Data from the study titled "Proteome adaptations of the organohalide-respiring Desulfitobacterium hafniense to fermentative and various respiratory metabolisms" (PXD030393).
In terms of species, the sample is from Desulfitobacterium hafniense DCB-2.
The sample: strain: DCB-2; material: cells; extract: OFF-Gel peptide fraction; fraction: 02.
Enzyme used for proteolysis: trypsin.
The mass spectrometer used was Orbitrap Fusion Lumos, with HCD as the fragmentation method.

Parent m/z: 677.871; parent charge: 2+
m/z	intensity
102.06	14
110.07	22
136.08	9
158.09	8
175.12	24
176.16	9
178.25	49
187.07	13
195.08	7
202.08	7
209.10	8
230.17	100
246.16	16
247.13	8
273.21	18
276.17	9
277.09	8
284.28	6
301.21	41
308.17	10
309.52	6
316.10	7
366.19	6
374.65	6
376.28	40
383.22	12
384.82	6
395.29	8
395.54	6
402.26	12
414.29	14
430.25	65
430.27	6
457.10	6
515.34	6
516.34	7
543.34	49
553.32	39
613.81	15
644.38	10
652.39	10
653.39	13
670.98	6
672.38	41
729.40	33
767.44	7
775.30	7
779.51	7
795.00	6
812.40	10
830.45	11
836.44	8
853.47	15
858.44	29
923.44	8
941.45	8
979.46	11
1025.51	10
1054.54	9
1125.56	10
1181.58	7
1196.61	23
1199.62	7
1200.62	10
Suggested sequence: [TMT6plex]-AIETM[Dioxidation]GDK[TMT6plex]
Match probability: 90%
Modifications: a TMT 6/10/11-plex tag on the N-terminus, dioxidation on M5 and a TMT 6/10/11-plex tag on K8
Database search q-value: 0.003
From protein: Biotin carboxylase (Dhaf_3507, B8FQ64)
Neutral mass: 1353.727 Da
Order not fixed by the main ion series: M5-D7
Peak annotations: 376.28 is y1 | 812.40 is y5 | 941.45 is y6 | 1054.54 is y7 | 301.21 is b1 | 414.29 is b2 | 543.34 is b3 | 644.38 is b4 | 979.46 is b7 | 923.44 is y6-H2O | 273.21 is a1 | 515.34 is a3 | 102.06 is Imm-E | 230.17 is whole tag